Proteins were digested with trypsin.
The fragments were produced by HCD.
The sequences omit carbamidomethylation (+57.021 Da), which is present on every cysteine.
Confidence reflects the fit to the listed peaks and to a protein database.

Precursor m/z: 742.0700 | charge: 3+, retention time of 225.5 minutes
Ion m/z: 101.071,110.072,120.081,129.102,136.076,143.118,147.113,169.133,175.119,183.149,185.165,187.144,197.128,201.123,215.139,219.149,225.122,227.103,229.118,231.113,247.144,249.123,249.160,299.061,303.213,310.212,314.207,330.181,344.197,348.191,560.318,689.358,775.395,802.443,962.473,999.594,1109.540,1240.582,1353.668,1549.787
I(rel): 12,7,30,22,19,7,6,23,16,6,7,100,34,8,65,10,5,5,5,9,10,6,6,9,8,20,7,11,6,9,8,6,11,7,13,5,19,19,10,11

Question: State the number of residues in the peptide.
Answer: 18 residues.

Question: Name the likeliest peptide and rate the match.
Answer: TLVFTLPVIMFCLEQEKR [0.99]

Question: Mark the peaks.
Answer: 101.071 (imm. Q); 120.081 (imm. F); 175.119 (y1); 187.144 (a2); 197.128 (b2-H2O); 215.139 (b2); 219.149 (VF-CO internal); 231.113 (FT-H2O internal); 247.144 (VF internal); 249.123 (FT internal); 303.213 (y2); 310.212 (LPV internal); 314.207 (b3); 330.181 (VFT-H2O internal); 348.191 (VFT internal); 560.318 (y4); 689.358 (y5); 775.395 (y12²⁺); 802.443 (y6); 962.473 (y7); 1109.540 (y8); 1240.582 (y9); 1353.668 (y10); 1549.787 (y12)